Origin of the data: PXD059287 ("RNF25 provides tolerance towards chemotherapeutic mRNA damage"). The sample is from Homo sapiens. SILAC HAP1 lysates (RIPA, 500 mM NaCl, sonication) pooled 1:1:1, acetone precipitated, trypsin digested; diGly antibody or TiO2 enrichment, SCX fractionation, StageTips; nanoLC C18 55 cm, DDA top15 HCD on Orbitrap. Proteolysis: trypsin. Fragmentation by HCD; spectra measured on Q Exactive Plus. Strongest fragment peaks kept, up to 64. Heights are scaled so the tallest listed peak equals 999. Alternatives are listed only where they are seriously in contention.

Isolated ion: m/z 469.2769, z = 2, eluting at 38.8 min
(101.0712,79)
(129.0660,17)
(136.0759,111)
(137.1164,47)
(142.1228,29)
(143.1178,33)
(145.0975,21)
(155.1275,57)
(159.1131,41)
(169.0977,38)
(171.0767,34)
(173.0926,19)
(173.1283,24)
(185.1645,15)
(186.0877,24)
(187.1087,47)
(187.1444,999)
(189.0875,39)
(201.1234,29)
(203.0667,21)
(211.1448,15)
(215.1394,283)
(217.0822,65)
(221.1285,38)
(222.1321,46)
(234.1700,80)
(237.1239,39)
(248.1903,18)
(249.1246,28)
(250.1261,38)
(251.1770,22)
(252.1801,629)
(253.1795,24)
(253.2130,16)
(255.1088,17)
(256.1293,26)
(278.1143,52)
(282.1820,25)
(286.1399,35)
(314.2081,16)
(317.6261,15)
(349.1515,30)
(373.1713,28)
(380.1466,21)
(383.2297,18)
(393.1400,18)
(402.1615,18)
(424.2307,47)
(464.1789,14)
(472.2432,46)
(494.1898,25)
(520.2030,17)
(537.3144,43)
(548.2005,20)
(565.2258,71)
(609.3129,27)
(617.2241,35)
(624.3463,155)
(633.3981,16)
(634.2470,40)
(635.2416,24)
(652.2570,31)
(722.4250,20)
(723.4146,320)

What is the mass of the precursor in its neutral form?
M = (m/z − 1.00728) × 2 = 936.539 Da.

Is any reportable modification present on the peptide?
Yes; a heavy SILAC label on K9.

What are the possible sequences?
TIVSIGDPK(+8.01) (high, 99%)

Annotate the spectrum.
155.1275 y1 | 252.1801 y2 | 424.2307 y4 | 537.3144 y5 | 624.3463 y6 | 723.4146 y7 | 215.1394 b2 | 314.2081 b3 | 137.1164 y1-H2O | 234.1700 y2-H2O | 383.2297 b4-H2O | 187.1444 a2 | 159.1131 int(VS-CO) | 169.0977 int(VS-H2O) | 173.1283 int(SI-CO) | 187.1087 int(VS) | 201.1234 int(SI) | 286.1399 int(IGD) | 373.1713 int(SIGD)

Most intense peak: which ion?
Ion a2 is the peak at m/z 187.1444: the first 2 residues (TI), charge 1+, minus CO.

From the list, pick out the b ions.
b2 and b3.

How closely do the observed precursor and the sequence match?
Using the theoretical m/z of 469.2758, one obtains an error of +2.2 ppm.